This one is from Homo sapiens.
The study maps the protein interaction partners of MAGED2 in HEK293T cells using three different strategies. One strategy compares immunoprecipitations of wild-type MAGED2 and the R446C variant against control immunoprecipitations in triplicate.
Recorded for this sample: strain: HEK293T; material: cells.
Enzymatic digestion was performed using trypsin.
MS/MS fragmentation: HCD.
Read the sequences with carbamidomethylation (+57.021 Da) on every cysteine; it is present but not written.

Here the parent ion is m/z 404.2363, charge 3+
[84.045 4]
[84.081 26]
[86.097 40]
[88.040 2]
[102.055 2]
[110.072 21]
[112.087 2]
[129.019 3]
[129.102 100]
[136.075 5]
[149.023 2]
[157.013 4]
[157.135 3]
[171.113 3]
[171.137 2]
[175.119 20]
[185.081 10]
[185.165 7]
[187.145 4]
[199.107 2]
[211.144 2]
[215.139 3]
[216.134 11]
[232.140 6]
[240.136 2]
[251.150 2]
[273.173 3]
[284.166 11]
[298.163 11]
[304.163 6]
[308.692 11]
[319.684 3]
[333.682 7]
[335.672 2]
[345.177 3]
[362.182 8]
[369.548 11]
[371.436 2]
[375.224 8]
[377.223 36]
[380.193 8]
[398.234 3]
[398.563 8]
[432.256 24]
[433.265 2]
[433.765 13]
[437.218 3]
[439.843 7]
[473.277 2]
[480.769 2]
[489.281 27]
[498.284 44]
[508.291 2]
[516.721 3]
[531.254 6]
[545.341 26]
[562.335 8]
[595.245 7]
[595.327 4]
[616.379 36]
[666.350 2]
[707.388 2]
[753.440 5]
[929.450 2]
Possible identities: {"SKELHAIKER": 0.99}
Calculated monoisotopic mass: 1209.6830 Da; Mass error: +3.4 ppm; Protein's organism: Homo sapiens; Neutral mass: 1209.687 Da
Fragment assignments: immonium E-H2O 84.045 | immonium K-NH3 84.081 | immonium L/I 86.097 | immonium E 102.055 | immonium H 110.072 | immonium R-NH3 112.087 | y1 175.119 | b2-NH3 199.107 | b2 216.134 | LH internal 251.150 | y4++ 273.173 | b5++ 298.163 | y2 304.163 | y5++ 308.692 | b6++ 333.682 | b3 345.177 | ELH-H2O internal 362.182 | y9+++ 375.224 | y6++ 377.223 | ELH internal 380.193 | p-H2O+++ 398.234 | p-NH3+++ 398.563 | y3 432.256 | y7++ 433.765 | y8-H2O++ 489.281 | y8++ 498.284 | KELH internal 508.291 | y4 545.341 | y9++ 562.335 | b5 595.327 | y5 616.379 | b6 666.350 | y6 753.440